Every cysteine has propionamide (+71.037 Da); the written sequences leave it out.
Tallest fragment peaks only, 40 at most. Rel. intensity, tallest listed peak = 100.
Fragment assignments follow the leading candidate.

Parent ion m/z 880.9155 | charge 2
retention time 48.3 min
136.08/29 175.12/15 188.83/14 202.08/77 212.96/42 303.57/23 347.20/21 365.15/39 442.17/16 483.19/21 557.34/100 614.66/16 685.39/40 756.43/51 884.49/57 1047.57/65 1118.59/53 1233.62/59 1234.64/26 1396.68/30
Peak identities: 175.12 = y1 +R | 347.20 = y3 +AT | 557.34 = y5 +PL | 685.39 = y6 +Q | 756.43 = y7 +A | 884.49 = y8 +Q | 1047.57 = y9 +Y | 1118.59 = y10 +A | 1233.62 = y11 +D | 1396.68 = y12 +Y | 202.08 = b2 +SN | 365.15 = b3 +Y | 136.08 = immonium Y
Sequences that fit: {"SNYYDAYQAQPLATR": "99%"}
Error: -0.1 ppm | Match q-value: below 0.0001

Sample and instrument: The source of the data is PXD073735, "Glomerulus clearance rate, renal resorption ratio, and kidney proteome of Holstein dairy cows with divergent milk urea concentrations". Sample: Bos taurus. Recorded for this sample: strain: German Holstein; material: kidney cortex and medulla; medium: total mixed ration, 15% crude protein. Cleaved with trypsin. Spectra from Q Exactive HF.